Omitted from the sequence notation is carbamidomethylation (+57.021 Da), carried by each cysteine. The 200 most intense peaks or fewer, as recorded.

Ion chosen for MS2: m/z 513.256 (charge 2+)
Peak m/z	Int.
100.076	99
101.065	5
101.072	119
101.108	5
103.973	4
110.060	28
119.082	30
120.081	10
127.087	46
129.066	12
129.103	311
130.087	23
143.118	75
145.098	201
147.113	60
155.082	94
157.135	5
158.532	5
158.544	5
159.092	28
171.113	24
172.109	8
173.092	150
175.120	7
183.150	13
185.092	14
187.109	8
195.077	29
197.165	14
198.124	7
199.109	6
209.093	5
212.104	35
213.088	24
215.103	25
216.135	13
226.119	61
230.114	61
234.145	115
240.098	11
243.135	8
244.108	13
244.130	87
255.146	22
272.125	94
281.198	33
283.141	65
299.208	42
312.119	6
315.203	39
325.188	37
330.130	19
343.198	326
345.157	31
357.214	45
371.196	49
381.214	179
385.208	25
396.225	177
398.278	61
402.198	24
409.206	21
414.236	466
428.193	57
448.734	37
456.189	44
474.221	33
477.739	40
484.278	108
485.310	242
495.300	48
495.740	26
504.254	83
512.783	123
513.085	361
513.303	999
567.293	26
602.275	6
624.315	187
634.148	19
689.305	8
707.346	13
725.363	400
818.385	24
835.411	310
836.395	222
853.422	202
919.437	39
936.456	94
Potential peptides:
1. ATQTGWFSK | 99%
Molecular formula: C47H68N12O14
Calculated mass: 1024.4978 Da
Intensity explained: 42%
Protein match: Periplasmic chaperone PpiD (ppiD, P0ADY1)
Location: 413-421
Taxon: Escherichia coli
Matched peaks:
101.072  immonium Q
101.108  immonium K
120.081  immonium F
129.103  y(1)-H2O
130.087  y(1)-NH3
145.098  a(2)
147.113  y(1)
155.082  b(2)-H2O
159.092  immonium W
173.092  b(2)
212.104  int(TQ-H2O)
216.135  y(2)-H2O
230.114  int(TQ)
234.145  y(2)
244.108  int(GW)
283.141  b(3)-H2O
345.157  int(TGW)
381.214  y(3)
402.198  b(4)
477.739  y(8) 2+
504.254  precursor-H2O 2+
567.293  y(4)
624.315  y(5)
707.346  y(6)-H2O
725.363  y(6)
835.411  y(7)-H2O
836.395  y(7)-NH3
853.422  y(7)
936.456  y(8)-H2O

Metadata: Sample source (organism): Escherichia coli. Sample conditions: strain: chi1488 (minicell-producing); material: minicells (cell poles); extract: anti-GFP pull-down of MS2-GFP-bound RNA, on-bead tryptic digest. For digestion, trypsin was used. The instrument in this experiment was Q Exactive Plus. Where isotope peaks gave a fragment's charge, it was converted to its singly charged m/z.